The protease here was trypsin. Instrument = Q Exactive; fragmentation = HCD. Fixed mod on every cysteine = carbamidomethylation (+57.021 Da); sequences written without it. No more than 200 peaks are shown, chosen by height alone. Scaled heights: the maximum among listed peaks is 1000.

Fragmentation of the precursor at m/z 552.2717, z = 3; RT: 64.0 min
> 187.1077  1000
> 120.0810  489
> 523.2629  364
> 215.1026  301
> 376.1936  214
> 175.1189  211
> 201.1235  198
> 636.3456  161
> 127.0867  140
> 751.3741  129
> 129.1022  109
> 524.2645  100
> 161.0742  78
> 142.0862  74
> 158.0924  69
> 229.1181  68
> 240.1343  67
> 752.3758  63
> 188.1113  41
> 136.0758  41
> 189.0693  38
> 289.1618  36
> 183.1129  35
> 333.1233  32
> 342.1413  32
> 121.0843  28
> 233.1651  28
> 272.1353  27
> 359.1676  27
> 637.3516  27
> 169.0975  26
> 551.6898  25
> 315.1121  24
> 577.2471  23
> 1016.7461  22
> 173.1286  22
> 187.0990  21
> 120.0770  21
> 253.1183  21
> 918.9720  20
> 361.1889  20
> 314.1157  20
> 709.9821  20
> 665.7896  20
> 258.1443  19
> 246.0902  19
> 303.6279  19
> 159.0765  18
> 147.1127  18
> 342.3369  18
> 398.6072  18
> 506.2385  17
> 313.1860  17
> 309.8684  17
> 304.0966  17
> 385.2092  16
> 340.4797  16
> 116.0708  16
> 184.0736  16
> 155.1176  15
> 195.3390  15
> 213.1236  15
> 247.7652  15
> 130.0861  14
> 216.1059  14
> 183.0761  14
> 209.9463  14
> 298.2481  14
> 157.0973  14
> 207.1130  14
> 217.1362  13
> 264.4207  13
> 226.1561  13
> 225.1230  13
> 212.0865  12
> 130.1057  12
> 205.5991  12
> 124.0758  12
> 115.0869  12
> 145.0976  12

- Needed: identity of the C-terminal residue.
  R, that is, arginine.

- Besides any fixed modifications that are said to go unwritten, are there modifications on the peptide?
  No, none.

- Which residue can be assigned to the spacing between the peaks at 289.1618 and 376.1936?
  The difference is 87.0318, which corresponds to serine (S), residue mass 87.0320.

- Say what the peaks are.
  - Imm-F, 120.0810
- Imm-F isotope, 121.0843
- y1-NH3, 158.0924
- internal-GM-CO, 161.0742
- internal-LS-CO, 173.1286
- y1, 175.1189
- internal-LS-H2O, 183.1129
- a2, 187.1077
- a2 isotope, 188.1113
- internal-GM, 189.0693
- internal-LS, 201.1235
- b2, 215.1026
- b2 isotope, 216.1059
- internal-LD, 229.1181
- internal-LSG-H2O, 240.1343
- internal-GMG, 246.0902
- internal-LSG, 258.1443
- y2-NH3, 272.1353
- y2, 289.1618
- internal-SGMG, 333.1233
- y3-NH3, 359.1676
- y3, 376.1936
- y4-NH3, 506.2385
- y4, 523.2629
- y4 isotope, 524.2645
- y5, 636.3456
- y5 isotope, 637.3516
- y6, 751.3741
- y6 isotope, 752.3758

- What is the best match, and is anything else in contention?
  DVLSGMGMLDIFSNR
Match confidence: 0.99

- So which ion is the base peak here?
  m/z 187.1077, ion a2, the first 2 residues (DV), charge 1+, minus CO.

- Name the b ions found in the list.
  b2.